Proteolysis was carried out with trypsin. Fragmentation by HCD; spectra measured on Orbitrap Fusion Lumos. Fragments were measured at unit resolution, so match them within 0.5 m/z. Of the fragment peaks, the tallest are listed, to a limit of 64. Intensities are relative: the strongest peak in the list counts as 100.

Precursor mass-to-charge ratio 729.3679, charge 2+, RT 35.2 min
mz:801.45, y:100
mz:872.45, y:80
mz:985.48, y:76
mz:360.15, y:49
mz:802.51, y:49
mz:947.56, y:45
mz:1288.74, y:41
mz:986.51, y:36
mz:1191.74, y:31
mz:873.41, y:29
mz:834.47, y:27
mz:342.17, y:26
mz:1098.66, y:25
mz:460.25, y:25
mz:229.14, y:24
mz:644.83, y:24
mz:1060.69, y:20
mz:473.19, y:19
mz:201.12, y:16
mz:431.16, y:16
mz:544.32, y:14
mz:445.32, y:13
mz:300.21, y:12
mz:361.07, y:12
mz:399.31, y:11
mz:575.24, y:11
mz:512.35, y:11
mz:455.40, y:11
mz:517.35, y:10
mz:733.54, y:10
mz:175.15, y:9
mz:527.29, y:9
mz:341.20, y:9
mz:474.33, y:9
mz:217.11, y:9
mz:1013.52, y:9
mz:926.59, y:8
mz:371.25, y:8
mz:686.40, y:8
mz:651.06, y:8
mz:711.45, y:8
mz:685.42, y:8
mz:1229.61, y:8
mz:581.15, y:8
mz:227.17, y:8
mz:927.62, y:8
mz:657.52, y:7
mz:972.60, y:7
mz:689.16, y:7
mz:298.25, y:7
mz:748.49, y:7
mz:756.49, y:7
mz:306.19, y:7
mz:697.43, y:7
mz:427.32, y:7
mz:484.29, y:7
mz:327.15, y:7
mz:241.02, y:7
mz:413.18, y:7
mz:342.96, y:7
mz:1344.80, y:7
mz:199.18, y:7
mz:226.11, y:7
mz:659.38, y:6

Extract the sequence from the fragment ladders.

The precursor ion at m/z 729.3679 carries charge 2+, so its neutral mass is 1456.721 Da.

y ladder from the C-terminus, baseline water + proton = 19.018:
y1 175.15: +156.13 = R
y ion 460.25: +285.10 = a mass that would fit E + R, or V + W
y ion 575.24: +114.99 = D
y ion 801.45: +226.21 = a mass that would fit E + P, or L/I + L/I
y ion 872.45: +71.00 = A
y ion 985.48: +113.03 = L/I
y ion 1098.66: +113.18 = L/I
y ion 1229.61: +130.95 = M
y ion 1344.80: +115.19 = D
From the final y ion to the whole peptide (MH+): 112.93 = L/I

b fragments, read from the N-terminus, starting with one proton (1.007):
b2 229.14: +228.13 = a mass that would fit D + L/I, or E + V, or M + P, or N + N
b3 360.15: +131.01 = M
b4 473.19: +113.04 = L/I
b6 657.52: +184.33 = a mass that would fit A + L/I, or P + S

Reading, N- to C-terminus: LDMLLA<gap 226.21>D<gap 285.10>R (unresolved stretches are given as masses). Each L may be isoleucine.

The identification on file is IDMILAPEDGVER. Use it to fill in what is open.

226.21: PE, 226.095 by calculation
285.10: GVE, 285.132 by calculation
The whole peptide comes to 1456.723 Da, against 1456.721 measured.

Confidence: secure, 99%
Assignments: 175.15 y(1), 201.12 a(2), 229.14 b(2), 342.17 b(3)-H2O, 360.15 b(3), 361.07 b(3) iso1, 445.32 a(4), 460.25 y(4), 473.19 b(4), 484.29 y(9)-H2O^2+, 575.24 y(5), 657.52 b(6), 686.40 y(6)-H2O, 801.45 y(7), 802.51 y(7) iso1, 872.45 y(8), 873.41 y(8) iso1, 985.48 y(9), 986.51 y(9) iso1, 1098.66 y(10), 1229.61 y(11), 1344.80 y(12)